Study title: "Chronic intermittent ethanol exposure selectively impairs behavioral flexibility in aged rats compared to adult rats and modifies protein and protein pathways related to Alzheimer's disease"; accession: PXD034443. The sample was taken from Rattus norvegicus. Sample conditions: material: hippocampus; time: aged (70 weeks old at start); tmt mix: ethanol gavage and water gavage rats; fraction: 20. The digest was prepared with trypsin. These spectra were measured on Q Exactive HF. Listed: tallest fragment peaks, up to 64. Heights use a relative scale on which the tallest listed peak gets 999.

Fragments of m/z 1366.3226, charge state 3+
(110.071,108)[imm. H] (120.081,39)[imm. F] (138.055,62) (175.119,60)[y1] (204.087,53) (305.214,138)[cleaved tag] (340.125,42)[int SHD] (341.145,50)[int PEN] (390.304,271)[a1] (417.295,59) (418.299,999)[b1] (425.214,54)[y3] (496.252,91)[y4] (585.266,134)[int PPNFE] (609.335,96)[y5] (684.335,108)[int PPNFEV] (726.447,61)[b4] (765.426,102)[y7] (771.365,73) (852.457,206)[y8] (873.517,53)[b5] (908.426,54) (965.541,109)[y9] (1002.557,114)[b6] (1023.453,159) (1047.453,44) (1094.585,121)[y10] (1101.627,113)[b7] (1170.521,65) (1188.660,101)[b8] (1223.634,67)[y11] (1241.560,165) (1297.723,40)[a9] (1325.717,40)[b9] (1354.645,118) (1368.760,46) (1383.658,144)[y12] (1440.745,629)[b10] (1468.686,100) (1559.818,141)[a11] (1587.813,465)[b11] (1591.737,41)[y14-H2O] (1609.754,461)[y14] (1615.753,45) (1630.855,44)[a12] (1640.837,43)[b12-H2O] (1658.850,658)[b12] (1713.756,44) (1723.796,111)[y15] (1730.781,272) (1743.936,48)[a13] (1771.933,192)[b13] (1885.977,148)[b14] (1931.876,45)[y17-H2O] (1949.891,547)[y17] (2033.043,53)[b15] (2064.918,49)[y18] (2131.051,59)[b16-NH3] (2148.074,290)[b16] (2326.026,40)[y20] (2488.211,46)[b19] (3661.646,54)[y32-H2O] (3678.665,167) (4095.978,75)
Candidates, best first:
1. [TMTpro]-IPPNFEVSHDFAINFDPENPEC[Carbamidomethyl]EEISGVIASYR | 99%
Modifications: a TMTpro tag on the N-terminus and carbamidomethylation on C22 | Calculated mass: 4095.9485 Da | Intensity explained: 83% | Bond coverage: 26 of 32 | Protein: Copine-6 (Cpne6, A6KH05) | Organism: Rattus norvegicus | Neutral mass: 4095.946 Da